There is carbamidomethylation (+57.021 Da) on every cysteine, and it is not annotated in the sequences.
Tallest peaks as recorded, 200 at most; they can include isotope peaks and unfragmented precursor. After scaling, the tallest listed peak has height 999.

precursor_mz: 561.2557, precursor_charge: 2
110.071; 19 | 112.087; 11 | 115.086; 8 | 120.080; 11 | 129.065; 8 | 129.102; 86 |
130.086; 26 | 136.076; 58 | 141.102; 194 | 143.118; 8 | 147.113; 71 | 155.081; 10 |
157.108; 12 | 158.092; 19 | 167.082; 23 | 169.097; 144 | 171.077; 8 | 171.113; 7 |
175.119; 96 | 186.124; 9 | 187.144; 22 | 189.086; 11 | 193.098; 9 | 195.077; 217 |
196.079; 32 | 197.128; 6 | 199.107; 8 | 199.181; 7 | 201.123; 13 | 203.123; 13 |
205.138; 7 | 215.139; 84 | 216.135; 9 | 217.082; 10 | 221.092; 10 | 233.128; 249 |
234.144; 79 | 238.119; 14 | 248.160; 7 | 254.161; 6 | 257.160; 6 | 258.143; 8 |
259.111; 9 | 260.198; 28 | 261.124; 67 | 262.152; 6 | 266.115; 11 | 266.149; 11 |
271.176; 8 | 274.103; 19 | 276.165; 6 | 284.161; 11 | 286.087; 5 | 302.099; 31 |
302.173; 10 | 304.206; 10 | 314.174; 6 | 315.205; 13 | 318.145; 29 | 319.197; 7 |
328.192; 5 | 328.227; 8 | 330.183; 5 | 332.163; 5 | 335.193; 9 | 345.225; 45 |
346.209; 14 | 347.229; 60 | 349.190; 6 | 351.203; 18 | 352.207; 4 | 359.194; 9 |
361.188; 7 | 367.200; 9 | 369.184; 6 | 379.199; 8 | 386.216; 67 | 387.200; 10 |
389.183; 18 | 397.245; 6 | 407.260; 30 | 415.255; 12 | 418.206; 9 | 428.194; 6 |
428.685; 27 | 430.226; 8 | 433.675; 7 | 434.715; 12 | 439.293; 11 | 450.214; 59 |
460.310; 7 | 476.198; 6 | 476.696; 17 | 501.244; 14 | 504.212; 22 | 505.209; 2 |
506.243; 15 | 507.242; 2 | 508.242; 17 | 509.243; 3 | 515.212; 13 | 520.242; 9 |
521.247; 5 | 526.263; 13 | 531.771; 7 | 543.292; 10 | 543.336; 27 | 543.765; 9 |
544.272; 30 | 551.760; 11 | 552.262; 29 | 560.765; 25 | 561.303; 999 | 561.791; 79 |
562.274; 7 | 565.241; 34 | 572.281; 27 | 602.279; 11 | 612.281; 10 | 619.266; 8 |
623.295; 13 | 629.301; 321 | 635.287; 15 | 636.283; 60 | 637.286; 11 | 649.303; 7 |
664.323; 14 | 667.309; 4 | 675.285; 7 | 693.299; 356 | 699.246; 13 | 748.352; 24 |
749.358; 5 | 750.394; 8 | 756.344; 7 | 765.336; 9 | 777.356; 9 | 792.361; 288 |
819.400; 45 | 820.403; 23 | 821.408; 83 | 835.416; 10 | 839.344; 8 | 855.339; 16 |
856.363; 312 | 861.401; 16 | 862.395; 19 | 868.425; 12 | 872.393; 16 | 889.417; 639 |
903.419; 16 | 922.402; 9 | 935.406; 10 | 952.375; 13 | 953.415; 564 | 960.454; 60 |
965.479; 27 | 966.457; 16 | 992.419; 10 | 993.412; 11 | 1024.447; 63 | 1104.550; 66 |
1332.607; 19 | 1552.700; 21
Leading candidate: PAPYGADQM[+15.9949]R, probability 99%
Mods: oxidation on M9 | Monoisotopic mass: 1120.4971 Da | Intensity explained: 49% | Bonds covered: 8 of 9 | From protein: Uncharacterized protein (g.33526, A0A1B6EZ02) | Measured neutral mass: 1120.497 Da
Identified fragments: immonium R-NH3 112.087, immonium Y 136.076, a2 141.102, y1-H2O 157.108, y1-NH3 158.092, b2 169.097, y1 175.119, b3 266.149, internal-PYG 318.145, internal-APY 332.163, y3-CH4SO 386.216, internal-APYG 389.183, y7 2+ 428.685, y3 450.214, y4-CH4SO 501.244, y9-NH3 2+ 504.212, y4 565.241, y5-CH4SO 572.281, y6-CH4SO 629.301, y5 636.283, y5 isotope 637.286, y6-H2O 675.285, y6 693.299, y7-CH4SO 792.361, y7-NH3 839.344, y7 856.363, y8-CH4SO 889.417, y8-H2O 935.406, y8 953.415, y9-CH4SO 960.454, y9 1024.447

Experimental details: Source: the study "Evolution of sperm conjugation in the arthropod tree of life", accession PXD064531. Sample conditions: organism: Cuerna striata; material: spermatostyles (pooled from several males); extract: SDS-PAGE gel slice, in-gel tryptic digest; fraction: gel slice 4. The proteins underwent trypsin digestion. These spectra were measured on Orbitrap Fusion Lumos.